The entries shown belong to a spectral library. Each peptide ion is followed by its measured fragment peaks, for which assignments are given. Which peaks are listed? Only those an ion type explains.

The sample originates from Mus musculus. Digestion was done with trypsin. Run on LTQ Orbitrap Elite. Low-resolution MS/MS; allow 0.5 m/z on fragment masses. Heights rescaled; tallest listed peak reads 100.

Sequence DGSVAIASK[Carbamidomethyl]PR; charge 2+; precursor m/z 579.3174
241.98  8 b3-H2O
260.11  5 b3
272.11  14 y2
341.10  9 b4-H2O
359.16  3 b4
400.23  9 y7 2+
412.09  10 b5-H2O
430.18  12 b5
431.31  3 b5 isotope
450.03  10 y8 2+
457.29  15 y3
515.31  19 a6
521.96  21 y10 2+
525.28  12 b6-H2O
543.27  12 b6
544.29  33 y4
545.29  10 y4 isotope
570.41  100 p-H2O 2+
596.26  3 b7-H2O
614.30  6 b7
615.36  54 y5
616.36  17 y5 isotope
701.35  4 b8
728.41  32 y6
729.41  15 y6 isotope
799.47  26 y7
800.45  12 y7 isotope
Estimated confidence: 0.90